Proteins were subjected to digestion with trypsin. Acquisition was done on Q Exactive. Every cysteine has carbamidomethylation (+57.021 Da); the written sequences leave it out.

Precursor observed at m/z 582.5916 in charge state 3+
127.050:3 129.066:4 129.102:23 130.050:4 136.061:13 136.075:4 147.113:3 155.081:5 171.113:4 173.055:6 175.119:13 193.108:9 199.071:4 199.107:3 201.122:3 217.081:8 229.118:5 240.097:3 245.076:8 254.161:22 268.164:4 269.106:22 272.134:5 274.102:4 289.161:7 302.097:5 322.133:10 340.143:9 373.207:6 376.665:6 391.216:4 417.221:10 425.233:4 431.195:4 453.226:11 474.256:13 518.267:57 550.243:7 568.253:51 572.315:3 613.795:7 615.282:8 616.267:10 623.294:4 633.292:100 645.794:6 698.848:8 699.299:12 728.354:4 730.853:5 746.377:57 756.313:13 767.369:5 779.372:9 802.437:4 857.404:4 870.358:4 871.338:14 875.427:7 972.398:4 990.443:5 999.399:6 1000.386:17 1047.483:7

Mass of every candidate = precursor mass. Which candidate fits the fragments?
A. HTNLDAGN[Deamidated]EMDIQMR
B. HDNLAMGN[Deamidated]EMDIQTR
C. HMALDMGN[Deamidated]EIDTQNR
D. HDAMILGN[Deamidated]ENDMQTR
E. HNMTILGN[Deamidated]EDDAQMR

Option C, HMALDMGN[Deamidated]EIDTQNR. The b and y ions that match come to 1 for A, 2 for B, 16 for C, 3 for D and 1 for E.

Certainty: 99%
Matched peaks: y5 633.292; y4 518.267; y6 746.377; b5 568.253; b2 269.106; b9 1000.386; b8 871.338; b7 756.313; y1 175.119; b6 699.299; b4 453.226; b3-H2O 322.133; y3 417.221; y5-NH3 616.267; b3 340.143; internal N[Deamidated]E 245.076; y5-H2O 615.282; internal DT 217.081; y7 875.427; y2 289.161; b5-H2O 550.243; internal GN[Deamidated] 173.055; internal LD 229.118; y8 990.443; internal GN[Deamidated]E 302.097; y2-NH3 272.134; y7-H2O 857.404; internal DT-H2O 199.071; internal MALD 431.195; a4 425.233; internal LD-CO 201.122